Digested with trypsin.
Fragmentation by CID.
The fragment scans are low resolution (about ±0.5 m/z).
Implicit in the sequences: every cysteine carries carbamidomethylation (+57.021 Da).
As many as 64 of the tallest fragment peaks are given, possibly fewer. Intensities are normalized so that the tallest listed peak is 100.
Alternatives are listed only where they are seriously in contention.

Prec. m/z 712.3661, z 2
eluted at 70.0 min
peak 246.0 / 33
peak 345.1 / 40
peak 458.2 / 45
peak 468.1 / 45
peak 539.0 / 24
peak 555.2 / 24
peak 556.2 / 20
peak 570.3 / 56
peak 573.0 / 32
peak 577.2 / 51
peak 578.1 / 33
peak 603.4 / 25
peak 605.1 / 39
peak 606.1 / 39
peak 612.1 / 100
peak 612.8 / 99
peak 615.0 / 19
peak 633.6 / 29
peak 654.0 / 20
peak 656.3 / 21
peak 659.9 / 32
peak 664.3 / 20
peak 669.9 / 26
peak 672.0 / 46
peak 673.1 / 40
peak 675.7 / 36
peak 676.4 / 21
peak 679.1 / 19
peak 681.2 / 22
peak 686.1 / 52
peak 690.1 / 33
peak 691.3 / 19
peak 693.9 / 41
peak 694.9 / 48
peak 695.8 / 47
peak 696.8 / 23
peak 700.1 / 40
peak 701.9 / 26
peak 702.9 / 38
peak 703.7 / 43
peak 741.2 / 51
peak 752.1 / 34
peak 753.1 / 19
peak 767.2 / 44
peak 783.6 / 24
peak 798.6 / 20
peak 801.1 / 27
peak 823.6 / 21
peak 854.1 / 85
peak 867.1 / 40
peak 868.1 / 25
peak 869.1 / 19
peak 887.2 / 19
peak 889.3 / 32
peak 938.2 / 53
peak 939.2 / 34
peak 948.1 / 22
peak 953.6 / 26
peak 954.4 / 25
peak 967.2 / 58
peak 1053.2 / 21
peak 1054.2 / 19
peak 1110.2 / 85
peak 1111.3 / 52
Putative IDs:
#1 EAIGDADFFLVAR, probability 0.99
Calculated mass: 1422.7143 Da
Mass error: +2.3 ppm
Explained intensity: 33%
Bonds covered: 10 of 12
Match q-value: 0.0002
Residues whose order the peaks leave open: E1-A2, A12-R13
Annotated peaks: 246.0 y2, 345.1 y3, 458.2 y4, 539.0 b6-H2O, 605.1 y5, 612.1 y11(2+), 654.0 b7-H2O, 672.0 b7, 752.1 y6, 753.1 y6 iso1, 801.1 b8-H2O, 867.1 y7, 868.1 y7 iso1, 938.2 y8, 939.2 y8 iso1, 948.1 b9-H2O, 1053.2 y9, 1110.2 y10, 1111.3 y10 iso1